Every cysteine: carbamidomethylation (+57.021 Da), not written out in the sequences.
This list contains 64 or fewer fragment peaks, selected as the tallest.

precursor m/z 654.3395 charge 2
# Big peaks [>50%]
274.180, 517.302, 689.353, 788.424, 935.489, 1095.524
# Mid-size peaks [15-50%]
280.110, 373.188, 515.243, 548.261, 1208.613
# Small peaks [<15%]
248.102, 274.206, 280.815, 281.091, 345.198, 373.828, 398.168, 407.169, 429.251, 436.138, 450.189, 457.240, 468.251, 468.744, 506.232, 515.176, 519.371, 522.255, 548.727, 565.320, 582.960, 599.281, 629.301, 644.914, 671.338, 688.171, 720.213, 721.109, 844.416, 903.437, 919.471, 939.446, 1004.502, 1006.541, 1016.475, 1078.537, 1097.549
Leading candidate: VICFVGDKDVR
ID confidence: 99%
Modifications: only the fixed ones
Theoretical neutral mass: 1306.6704 Da
Cleavages seen: 7 of 10
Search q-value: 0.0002
Order not fixed by the main ion series: G6-D7, D9-R11
Fragment matches: 345.20 = a3; 373.19 = b3; 468.25 = y8++; 517.30 = y4; 548.26 = y9++; 671.34 = y6-H2O; 689.35 = y6; 788.42 = y7; 919.47 = b8; 935.49 = y8; 1016.48 = b9-H2O; 1095.52 = y9; 1208.61 = y10

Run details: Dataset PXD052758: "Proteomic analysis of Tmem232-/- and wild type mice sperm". Species of origin: Mus musculus. Enzymatic digestion was performed using trypsin. Spectra were acquired on timsTOF Pro. Processing: isotope clusters collapsed and converted to charge 1; other peaks left as measured.